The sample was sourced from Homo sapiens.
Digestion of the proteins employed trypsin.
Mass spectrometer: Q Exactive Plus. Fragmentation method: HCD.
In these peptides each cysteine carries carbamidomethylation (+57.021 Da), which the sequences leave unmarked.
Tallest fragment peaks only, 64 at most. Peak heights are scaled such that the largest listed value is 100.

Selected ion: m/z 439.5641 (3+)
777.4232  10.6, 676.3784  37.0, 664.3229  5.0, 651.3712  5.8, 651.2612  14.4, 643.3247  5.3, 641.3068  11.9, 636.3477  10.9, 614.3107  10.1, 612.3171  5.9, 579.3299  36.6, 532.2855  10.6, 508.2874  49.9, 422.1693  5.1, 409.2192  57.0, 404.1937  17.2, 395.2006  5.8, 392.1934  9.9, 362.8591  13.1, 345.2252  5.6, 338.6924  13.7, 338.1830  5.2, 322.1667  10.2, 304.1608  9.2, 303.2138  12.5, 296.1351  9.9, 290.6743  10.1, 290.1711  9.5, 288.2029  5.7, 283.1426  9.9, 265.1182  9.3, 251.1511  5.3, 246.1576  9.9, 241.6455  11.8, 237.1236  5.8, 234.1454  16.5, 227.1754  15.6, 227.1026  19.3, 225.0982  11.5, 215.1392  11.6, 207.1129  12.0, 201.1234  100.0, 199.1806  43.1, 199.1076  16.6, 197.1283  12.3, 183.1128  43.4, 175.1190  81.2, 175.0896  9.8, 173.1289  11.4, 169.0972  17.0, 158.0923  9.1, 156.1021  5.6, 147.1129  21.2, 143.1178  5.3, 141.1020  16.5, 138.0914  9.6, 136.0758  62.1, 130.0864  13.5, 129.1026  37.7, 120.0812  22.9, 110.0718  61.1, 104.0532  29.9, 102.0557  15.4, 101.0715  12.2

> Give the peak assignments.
{"175.1190": "y1 +R", "246.1576": "y2 +A", "409.2192": "y3 +Y", "508.2874": "y4 +V", "579.3299": "y5 +A", "676.3784": "y6 +P", "338.6924": "y6²⁺", "777.4232": "y7 +T", "641.3068": "b6", "158.0923": "y1-NH3", "392.1934": "y3-NH3", "175.0896": "a2", "141.1020": "int. PA-CO", "169.0972": "int. PA", "197.1283": "int. LT-H2O", "199.1076": "int. TP", "215.1392": "int. LT", "225.0982": "int. SH", "251.1511": "int. HL", "296.1351": "int. ASH", "338.1830": "int. SHL", "104.0532": "M immonium", "110.0718": "H immonium", "136.0758": "Y immonium"}

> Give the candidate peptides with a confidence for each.
MASHLTPAVYAR
Conf.: 0.99

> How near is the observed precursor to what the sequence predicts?
Computed m/z 439.5642, giving -0.2 ppm error.

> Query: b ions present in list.
b6.

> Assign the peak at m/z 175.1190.
The ion at m/z 175.1190 is y1, corresponding to the last residue (R), charge 1+.

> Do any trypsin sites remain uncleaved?
Count: 0.